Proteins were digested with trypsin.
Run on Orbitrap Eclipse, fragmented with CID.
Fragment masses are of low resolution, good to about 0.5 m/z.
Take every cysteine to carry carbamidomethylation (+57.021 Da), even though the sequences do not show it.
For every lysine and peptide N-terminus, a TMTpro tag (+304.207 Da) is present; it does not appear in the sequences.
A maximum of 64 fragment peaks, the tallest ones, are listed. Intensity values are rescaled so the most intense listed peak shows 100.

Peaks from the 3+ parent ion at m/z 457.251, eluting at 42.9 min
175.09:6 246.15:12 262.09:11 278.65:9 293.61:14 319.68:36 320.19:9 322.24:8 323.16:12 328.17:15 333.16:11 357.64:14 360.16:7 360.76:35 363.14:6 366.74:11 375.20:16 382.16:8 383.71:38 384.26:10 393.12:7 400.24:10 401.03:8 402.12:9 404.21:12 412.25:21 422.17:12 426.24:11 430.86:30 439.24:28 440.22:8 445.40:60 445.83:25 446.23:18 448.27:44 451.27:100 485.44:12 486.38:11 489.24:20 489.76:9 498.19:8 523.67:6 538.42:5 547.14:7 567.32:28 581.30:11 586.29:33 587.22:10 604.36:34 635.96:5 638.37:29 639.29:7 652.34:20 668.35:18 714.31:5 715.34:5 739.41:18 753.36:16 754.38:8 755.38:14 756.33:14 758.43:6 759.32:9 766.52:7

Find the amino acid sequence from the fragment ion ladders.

With m/z 457.251 and charge 3+, the precursor has a neutral mass of 1368.731 Da.

The y-ion series, read from the C-terminus, with a start of 19.018 (water plus a proton):
y1 175.09: +156.07 = R
y3 375.20: +200.11 = possibly A + E, or L/I + S, or T + V
y4 446.23: +71.03 = A
y5 547.14: +100.91 = T
y6 604.36: +57.22 = G
Step from the last y ion to MH+: 765.38 = an unresolved gap

Series: b; read from: N-terminus; start: a proton (1.007):
b1 404.21: +403.20 = V with the terminal +304.21
b2 567.32: +163.11 = Y
b3 638.37: +71.05 = A
b4 766.52: +128.15 = Q

Reading, N- to C-terminus: VYAQGTA<200.11>R (unresolved stretches are given as masses).

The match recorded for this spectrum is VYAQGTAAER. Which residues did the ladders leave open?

Gap 200.11 -> AE (200.080)
The peptide's calculated mass is 1368.732 Da.

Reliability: 0.99
Peak labels:
* 451.27 = parent-H2O+++
* 383.71 = b4++
* 319.68 = b3++
* 604.36 = y6
* 638.37 = b3
* 567.32 = b2
* 412.25 = b5++
* 446.23 = y4
* 375.20 = y3
* 404.21 = b1
* 366.74 = y7++
* 402.12 = y8++
* 498.19 = b7++
* 639.29 = b3 isotope
* 547.14 = y5
* 766.52 = b4
* 175.09 = y1
* 714.31 = y7-H2O